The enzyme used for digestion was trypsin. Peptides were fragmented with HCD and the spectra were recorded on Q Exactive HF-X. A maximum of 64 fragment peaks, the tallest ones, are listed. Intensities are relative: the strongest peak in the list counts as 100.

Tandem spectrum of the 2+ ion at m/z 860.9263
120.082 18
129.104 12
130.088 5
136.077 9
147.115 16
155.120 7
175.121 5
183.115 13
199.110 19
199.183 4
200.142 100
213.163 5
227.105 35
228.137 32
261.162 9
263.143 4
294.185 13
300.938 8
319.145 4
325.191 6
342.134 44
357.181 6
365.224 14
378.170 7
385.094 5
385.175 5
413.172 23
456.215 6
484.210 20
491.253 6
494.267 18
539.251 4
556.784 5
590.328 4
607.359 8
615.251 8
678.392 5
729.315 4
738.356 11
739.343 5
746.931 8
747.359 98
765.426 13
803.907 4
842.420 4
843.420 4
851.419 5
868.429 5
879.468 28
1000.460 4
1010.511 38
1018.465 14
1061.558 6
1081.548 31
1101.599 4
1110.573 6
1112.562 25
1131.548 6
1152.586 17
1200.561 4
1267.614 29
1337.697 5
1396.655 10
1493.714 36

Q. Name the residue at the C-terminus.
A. K, lysine.

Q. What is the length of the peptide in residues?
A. Its length is 16 residues.

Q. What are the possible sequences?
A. {"NLPEDAAMNSAIEAFK": "99%"}

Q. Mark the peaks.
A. 120.082 is Imm-F, 129.104 is y1-H2O, 130.088 is y1-NH3, 147.115 is y1, 199.110 is int PE-CO, 200.142 is a2, 227.105 is int PE, 228.137 is b2, 294.185 is y2, 325.191 is b3, 342.134 is int PED, 365.224 is y3, 413.172 is int PEDA, 484.210 is int PEDAA, 494.267 is y4, 590.328 is y5-NH3, 607.359 is y5, 615.251 is int PEDAAM, 678.392 is y6, 738.356 is y14-H2O^2, 747.359 is y14^2, 765.426 is y7, 803.907 is y15^2, 879.468 is y8, 1010.511 is y9, 1081.548 is y10, 1152.586 is y11, 1267.614 is y12, 1396.655 is y13, 1493.714 is y14

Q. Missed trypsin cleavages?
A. Zero missed sites.

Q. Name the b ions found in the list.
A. b2 and b3.

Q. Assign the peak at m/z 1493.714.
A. It is y14 at m/z 1493.714: the last 14 residues (PEDAAMNSAIEAFK), charge 1+.